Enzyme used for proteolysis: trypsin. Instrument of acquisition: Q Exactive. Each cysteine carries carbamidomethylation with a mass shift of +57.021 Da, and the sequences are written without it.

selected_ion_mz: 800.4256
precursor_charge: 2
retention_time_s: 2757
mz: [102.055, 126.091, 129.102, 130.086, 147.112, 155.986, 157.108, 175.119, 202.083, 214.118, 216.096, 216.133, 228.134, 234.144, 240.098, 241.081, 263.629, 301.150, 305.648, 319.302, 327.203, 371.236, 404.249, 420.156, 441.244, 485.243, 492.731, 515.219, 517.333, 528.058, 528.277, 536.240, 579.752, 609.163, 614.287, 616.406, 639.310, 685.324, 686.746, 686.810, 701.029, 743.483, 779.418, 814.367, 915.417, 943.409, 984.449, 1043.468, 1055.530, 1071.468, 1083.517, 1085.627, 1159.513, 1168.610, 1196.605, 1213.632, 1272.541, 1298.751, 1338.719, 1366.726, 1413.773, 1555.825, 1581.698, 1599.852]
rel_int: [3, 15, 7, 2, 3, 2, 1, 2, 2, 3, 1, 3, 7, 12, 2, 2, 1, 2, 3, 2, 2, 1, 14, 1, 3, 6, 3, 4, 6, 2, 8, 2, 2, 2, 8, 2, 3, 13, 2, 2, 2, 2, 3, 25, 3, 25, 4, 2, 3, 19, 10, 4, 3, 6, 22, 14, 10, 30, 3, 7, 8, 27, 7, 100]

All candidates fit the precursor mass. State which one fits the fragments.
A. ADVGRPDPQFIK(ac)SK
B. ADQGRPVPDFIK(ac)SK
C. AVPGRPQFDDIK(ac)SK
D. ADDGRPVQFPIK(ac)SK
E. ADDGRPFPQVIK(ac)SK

Chosen: E (ADDGRPFPQVIK(ac)SK).

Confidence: firm
Peak identities: {"imm K(ac)-NH3": 126.091, "y1-H2O": 129.102, "y1-NH3": 130.086, "y1": 147.112, "y2-H2O": 216.133, "y2": 234.144, "y3": 404.249, "b9++": 492.731, "b5": 515.219, "y4": 517.333, "y5": 616.406, "b9": 984.449, "a10": 1055.530, "b10": 1083.517, "y9": 1085.627, "a11": 1168.610, "b11": 1196.605, "y11": 1298.751, "y12": 1413.773, "parent": 1599.852}